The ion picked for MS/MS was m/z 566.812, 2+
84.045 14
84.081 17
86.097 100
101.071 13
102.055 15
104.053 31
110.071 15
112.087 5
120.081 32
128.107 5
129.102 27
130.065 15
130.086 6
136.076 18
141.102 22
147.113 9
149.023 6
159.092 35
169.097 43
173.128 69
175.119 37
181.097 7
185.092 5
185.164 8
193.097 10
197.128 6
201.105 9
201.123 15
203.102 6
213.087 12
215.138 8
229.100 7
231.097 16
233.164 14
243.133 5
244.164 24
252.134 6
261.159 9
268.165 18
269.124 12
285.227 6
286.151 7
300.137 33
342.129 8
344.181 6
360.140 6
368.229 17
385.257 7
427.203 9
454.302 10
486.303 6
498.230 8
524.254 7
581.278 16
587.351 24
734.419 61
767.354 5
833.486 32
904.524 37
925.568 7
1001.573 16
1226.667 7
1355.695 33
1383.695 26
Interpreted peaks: 175.119: y1+ +R; 385.257: y3+ +PL; 486.303: y4+ +T; 587.351: y5+ +T; 734.419: y6+ +F; 833.486: y7+ +V; 904.524: y8+ +A; 1001.573: y9+ +P; 229.100: b2+ +MP; 300.137: b3+ +A; 368.229: y3-NH3+; 201.105: a2+; 268.165: internal PAV; 86.097: imm L/I; 104.053: imm M; 112.087: imm R-NH3; 120.081: imm F
Rank 1: MPAVFTTPLR
ID confidence: firm
Chemical formula: C52H85N13O13S | Monoisotopic mass: 1131.6111 Da | Backbone bonds with an ion: 8 of 9 | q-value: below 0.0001 | Neutral mass: 1131.609 Da
Probable second peptide in the scan: ERPDATIFRPAEIWGPHDR [z=4] - 286.151: b2+; 427.203: y3+; 498.230: b4+; 524.254: y4+; 581.278: y5+; 767.354: y6+; 1383.695: b12+

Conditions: Organism: Schistosoma mansoni. Sample conditions: material: male posterior third (back end); time: adult, 45 days after mouse infection; sex: male. The peptides result from digestion with trypsin.